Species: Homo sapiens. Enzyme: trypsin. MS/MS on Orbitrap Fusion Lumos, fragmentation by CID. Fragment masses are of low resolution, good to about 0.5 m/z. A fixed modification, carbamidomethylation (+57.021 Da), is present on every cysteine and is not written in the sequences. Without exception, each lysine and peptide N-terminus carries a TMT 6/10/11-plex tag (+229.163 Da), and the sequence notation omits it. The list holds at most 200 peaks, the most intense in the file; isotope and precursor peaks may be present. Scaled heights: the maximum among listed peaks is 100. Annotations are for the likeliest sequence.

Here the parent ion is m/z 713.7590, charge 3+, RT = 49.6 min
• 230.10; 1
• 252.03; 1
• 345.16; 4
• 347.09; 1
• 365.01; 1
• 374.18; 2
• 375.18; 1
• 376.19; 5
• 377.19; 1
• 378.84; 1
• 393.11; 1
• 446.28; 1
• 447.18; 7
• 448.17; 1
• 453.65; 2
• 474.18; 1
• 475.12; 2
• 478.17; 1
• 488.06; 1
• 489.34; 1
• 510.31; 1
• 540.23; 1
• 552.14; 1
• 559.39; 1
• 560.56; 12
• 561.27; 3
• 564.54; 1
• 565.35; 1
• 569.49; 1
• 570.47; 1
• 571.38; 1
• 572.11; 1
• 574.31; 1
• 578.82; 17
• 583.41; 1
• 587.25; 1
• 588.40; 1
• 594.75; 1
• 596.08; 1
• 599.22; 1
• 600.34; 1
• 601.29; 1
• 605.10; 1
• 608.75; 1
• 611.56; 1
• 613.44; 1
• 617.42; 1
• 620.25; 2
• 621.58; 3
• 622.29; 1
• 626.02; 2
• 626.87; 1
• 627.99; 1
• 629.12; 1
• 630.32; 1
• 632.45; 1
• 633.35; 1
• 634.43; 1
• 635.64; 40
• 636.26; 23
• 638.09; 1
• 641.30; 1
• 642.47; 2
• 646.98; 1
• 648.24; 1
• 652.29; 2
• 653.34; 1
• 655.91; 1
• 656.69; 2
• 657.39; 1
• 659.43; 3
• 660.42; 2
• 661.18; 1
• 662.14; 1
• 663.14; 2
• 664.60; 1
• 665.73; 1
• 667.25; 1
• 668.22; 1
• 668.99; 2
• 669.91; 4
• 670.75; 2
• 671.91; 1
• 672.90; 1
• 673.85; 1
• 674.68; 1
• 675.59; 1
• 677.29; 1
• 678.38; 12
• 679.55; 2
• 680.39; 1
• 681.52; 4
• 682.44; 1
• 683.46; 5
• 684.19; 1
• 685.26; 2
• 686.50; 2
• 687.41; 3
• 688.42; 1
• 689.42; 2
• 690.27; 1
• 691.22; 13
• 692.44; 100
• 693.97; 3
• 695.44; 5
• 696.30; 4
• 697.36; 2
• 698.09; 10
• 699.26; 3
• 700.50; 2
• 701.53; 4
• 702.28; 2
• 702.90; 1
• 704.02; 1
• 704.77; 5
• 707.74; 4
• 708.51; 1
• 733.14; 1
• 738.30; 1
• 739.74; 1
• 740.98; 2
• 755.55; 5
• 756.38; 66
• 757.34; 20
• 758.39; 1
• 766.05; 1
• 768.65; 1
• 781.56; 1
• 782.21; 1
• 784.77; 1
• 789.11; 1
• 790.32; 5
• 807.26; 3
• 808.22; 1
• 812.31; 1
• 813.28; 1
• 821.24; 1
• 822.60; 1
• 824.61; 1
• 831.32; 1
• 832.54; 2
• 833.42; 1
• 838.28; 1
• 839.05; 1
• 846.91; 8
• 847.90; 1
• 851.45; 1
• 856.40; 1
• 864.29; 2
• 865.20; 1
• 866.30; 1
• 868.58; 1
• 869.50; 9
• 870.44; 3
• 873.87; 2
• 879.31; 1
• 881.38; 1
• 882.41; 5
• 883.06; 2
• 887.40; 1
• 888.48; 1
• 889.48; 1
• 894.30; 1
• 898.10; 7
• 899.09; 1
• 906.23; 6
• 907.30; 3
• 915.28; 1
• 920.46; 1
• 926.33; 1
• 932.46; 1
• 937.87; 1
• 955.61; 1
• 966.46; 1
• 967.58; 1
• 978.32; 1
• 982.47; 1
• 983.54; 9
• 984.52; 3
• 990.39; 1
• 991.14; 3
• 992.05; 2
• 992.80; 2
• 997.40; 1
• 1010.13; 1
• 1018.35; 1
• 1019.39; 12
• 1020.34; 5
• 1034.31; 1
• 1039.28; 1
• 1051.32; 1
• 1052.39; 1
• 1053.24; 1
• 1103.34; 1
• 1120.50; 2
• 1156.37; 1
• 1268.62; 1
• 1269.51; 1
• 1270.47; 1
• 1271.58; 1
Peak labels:
| m/z | ion |
|---|---|
| 376.19 | y1 |
| 447.18 | y2 |
| 659.43 | y4 |
| 756.38 | y5 |
| 869.50 | y6 |
| 983.54 | y7 |
| 1120.50 | y8 |
| 560.56 | y8^2 |
| 898.10 | y14^2 |
| 345.16 | b1 |
| 807.26 | b5 |
| 906.23 | b6 |
| 1019.39 | b7 |
| 578.82 | b8^2 |
| 635.64 | b9^2 |
| 692.44 | b10^2 |
| 846.91 | b13^2 |
| 882.41 | b14^2 |
| 377.19 | y1 13C |
| 448.17 | y2 13C |
| 660.42 | y4 13C |
| 757.34 | y5 13C |
| 808.22 | b5 13C |
| 870.44 | y6 13C |
| 907.30 | b6 13C |
| 984.52 | y7 13C |
| 1020.34 | b7 13C |
Leading candidate: N[+0.9840]EVSFVIHNLPVLAK
Assignment confidence: 0.98
Lower-ranked matches: none close
Formula: C94[13C]8H165N21[15N]2O26
Precursor mass error: +2.2 ppm
Share of listed intensity explained: 56%
Bonds covered: 10 of 14
Source protein: Selenide, water dikinase 1 (SEPHS1, P49903)
Residues: 284-298
Taxon: Homo sapiens